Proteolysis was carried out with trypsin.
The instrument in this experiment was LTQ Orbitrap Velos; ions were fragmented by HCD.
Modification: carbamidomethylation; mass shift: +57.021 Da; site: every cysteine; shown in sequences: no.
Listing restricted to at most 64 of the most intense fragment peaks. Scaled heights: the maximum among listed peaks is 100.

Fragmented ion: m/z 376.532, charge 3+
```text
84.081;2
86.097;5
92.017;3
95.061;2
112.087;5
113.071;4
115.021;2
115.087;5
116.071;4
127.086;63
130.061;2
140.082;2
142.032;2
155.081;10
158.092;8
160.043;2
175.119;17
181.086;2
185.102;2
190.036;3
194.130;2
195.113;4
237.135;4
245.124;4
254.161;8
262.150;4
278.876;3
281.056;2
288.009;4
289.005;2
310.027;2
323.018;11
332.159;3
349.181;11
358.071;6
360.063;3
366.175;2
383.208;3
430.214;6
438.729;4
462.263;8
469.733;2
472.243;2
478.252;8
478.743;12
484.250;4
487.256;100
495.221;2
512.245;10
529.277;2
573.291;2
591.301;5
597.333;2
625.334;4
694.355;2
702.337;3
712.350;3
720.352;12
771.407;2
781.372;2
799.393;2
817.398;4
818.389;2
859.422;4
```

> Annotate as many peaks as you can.
175.12 y1; 262.15 y2; 349.18 y3; 462.26 y4; 591.30 y5; 720.35 y6; 438.73 y7^2+; 487.26 y8^2+; 155.08 b2; 158.09 y1-17; 245.12 y2-17; 332.16 y3-17; 573.29 y5-18; 702.34 y6-18; 859.42 y7-17; 430.21 y7-17^2+; 478.25 y8-18^2+; 478.74 y8-17^2+; 127.09 a2; 195.11 int PP; 254.16 int PR; 512.25 int PREE; 86.10 imm(L/I); 112.09 imm(R-17)

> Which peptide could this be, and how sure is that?
GPPREELSSR (confident)

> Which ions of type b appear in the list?
b2.